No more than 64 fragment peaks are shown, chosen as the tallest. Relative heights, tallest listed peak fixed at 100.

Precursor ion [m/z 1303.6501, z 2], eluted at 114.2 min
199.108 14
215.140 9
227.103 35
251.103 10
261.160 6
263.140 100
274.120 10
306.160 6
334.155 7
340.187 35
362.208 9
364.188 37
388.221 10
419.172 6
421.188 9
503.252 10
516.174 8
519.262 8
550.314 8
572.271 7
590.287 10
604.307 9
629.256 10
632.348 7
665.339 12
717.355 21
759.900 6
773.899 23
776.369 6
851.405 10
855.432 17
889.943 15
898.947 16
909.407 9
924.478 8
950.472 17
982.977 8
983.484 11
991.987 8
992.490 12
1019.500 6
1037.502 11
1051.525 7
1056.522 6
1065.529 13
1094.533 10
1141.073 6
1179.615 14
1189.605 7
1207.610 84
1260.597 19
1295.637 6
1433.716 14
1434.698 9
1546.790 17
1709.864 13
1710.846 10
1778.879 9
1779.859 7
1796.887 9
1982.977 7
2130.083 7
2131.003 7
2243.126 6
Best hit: K(cam)AVGHDGEVSGLPEIYSWFITPF (40%); KAVGH(cam)DGEVSGLPEIYSWFITPF (30%)
Positional isomers that this scan does not fully resolve.
Observed mass: 2605.286 Da
Annotation, taking the likeliest candidate:
263.140 → y2+ +PF
364.188 → y3+ +T
550.314 → b5+
665.339 → b6+ +D
851.405 → b8+ +GE
950.472 → b9+ +V
1037.502 → b10+ +S
1094.533 → b11+ +G
1207.610 → b12+ +L
604.307 → b12++
1433.716 → b14+ +PE
717.355 → b14++
1546.790 → b15+ +I
773.899 → b15++
1709.864 → b16+ +Y
855.432 → b16++
1796.887 → b17+ +S
898.947 → b17++
1982.977 → b18+ +W
991.987 → b18++
1065.529 → b19++ +F
2243.126 → b20+ +I
1019.500 → b10-H2O+
1189.605 → b12-H2O+
1778.879 → b17-H2O+
1779.859 → b17-NH3+
889.943 → b17-H2O++
982.977 → b18-H2O++
983.484 → b18-NH3++
1056.522 → b19-H2O++
1179.615 → a12+
199.108 → internal-TP
215.140 → internal-IT
227.103 → internal-PE
251.103 → internal-YS
261.160 → internal-FI
274.120 → internal-SW
306.160 → internal-WF-CO
334.155 → internal-WF
340.187 → internal-LPE
362.208 → internal-FIT
421.188 → internal-SWF
503.252 → internal-PEIY
590.287 → internal-PEIYS
776.369 → internal-PEIYSW
992.490 → b18++ 13C

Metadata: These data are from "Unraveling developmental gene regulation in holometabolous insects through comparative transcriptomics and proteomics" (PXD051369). The origin of the sample is Bombyx mori. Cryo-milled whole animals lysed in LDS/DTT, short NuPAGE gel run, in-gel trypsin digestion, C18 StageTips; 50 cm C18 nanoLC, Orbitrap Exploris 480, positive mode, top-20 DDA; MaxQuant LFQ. Experimental condition: material: whole animal; time: egg, freshly laid (white); stage: egg. Proteins were cut into peptides with trypsin. Recorded with HCD fragmentation (instrument: Orbitrap Exploris 480).